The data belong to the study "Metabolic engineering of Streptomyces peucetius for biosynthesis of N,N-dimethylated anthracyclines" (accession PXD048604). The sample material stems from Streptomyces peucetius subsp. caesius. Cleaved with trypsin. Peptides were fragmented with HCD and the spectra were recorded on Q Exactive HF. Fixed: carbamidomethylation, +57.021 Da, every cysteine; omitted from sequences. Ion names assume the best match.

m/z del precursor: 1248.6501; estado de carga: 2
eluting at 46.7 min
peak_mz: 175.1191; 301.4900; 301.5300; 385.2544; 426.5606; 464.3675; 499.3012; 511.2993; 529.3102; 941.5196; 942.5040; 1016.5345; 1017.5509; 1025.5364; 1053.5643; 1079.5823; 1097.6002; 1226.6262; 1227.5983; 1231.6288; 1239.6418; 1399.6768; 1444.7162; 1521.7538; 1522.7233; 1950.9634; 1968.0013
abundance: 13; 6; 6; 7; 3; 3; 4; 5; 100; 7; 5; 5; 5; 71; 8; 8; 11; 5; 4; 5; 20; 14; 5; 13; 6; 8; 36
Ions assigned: y1+ 175.12, y3+ 385.25, y5+ 529.31, y9+ 941.52, y10+ 1097.60, y20++ 1025.54, b10+ 1053.56, b14+ 1399.68, b19+ 1968.00, y5-H2O+ 511.30, y10-H2O+ 1079.58, y20-H2O++ 1016.53, b19-NH3+ 1950.96, parent-H2O++ 1239.64
Call: AFLDHGVTLVGSSDRPVTDGSPLR [good]
Formula: C108H174N32O36; Mass error: +3.5 ppm; Bond coverage: 7 of 23; Stretches of unproven order: A1-D4, H5-V10, G11-D14, P16-D19, G20-S21, P22-L23